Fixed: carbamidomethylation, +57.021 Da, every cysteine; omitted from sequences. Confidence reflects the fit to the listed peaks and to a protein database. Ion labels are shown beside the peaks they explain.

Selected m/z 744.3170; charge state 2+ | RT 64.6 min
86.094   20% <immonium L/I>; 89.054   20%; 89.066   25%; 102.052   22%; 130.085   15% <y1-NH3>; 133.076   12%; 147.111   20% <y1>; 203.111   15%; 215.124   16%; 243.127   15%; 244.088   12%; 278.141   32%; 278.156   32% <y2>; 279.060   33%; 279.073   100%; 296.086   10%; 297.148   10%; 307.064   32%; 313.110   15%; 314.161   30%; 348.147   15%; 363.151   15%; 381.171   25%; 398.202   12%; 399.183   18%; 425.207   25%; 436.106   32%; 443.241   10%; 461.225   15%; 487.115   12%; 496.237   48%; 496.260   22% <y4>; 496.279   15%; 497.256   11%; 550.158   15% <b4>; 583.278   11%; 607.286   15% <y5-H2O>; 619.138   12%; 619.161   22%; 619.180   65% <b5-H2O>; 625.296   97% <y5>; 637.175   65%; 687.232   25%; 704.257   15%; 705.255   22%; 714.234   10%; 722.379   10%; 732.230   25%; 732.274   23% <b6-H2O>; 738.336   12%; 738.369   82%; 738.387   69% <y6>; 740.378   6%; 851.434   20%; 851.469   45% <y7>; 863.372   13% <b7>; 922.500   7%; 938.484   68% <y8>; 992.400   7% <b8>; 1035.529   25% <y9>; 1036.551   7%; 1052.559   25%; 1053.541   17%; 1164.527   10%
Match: CYEN(-17.03)SLLEAFMK (70%)
Measured neutral mass: 1486.619 Da

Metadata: The sample: organism: Helicobacter pylori. Proteins were proteolysed with trypsin.